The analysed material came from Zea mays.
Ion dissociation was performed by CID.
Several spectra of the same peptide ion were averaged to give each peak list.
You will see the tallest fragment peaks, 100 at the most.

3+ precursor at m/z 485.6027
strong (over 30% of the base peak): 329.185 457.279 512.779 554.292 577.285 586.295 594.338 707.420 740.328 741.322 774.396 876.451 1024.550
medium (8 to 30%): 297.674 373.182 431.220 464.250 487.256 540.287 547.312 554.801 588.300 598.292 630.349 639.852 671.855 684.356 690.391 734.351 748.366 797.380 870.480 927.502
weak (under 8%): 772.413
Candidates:
1. IGIM[+15.9949]PGYIHKPGR 0.99
Elemental formula: C66H107N19O16S | Share of listed intensity explained: 60% | Residues whose order the peaks leave open: I1-I3, P11-R13
Assignments: 297.674: y5++ | 329.185: y3+ | 431.220: b4+ | 457.279: y4+ | 464.250: y8++ | 512.779: y9++ | 554.292: y10-CH4SO++ | 554.801: b10-H2O++ | 586.295: y10++ | 594.338: y5+ | 684.356: b7-CH4SO+ | 690.391: y6-NH3+ | 707.420: y6+ | 748.366: b7+ | 870.480: y7+ | 927.502: y8+ | 1024.550: y9+